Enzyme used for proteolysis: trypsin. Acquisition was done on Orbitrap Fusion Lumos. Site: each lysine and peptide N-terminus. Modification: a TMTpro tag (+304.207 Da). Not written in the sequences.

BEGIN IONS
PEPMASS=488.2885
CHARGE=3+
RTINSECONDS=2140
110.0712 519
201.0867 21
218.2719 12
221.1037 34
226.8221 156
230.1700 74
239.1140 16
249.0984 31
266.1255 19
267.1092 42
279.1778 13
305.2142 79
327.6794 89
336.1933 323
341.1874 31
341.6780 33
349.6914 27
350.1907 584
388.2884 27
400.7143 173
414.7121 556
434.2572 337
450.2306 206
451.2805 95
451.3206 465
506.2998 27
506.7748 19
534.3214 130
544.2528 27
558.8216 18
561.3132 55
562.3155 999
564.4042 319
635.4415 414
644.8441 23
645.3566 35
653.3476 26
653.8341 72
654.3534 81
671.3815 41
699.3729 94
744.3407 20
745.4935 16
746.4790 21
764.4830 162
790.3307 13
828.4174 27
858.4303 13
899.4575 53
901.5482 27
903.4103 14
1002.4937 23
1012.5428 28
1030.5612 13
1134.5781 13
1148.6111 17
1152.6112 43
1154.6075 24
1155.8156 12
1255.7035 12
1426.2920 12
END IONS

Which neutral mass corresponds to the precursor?
Subtract 1.00728 from the m/z and multiply the result by 3: 1461.844 Da.

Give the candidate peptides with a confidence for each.
EQHEALK [0.99]

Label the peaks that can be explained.
562.3155 is b2 | 350.1907 is b3(2+) | 414.7121 is b4(2+) | 110.0712 is H immonium | 451.3206 is y1 | 635.4415 is y3 | 434.2572 is b1 | 564.4042 is y2 | 450.2306 is b5(2+) | 764.4830 is y4 | 534.3214 is a2 | 699.3729 is b3 | 305.2142 is whole tag | 899.4575 is b5 | 267.1092 is internal HE | 671.3815 is a3 | 341.6780 is b3-NH3(2+) | 249.0984 is internal HE-H2O | 341.1874 is b3-H2O(2+) | 1012.5428 is b6 | 506.2998 is y6-H2O(2+) | 901.5482 is y5 | 828.4174 is b4 | 746.4790 is y4-H2O | 201.0867 is internal EA | 266.1255 is internal QH | 506.7748 is b6(2+) | 239.1140 is internal HE-CO

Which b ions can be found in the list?
b1, b2, b3, b4, b5 and b6.

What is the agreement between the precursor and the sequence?
By calculation the m/z is 488.2885, which means an error of 0.0 ppm.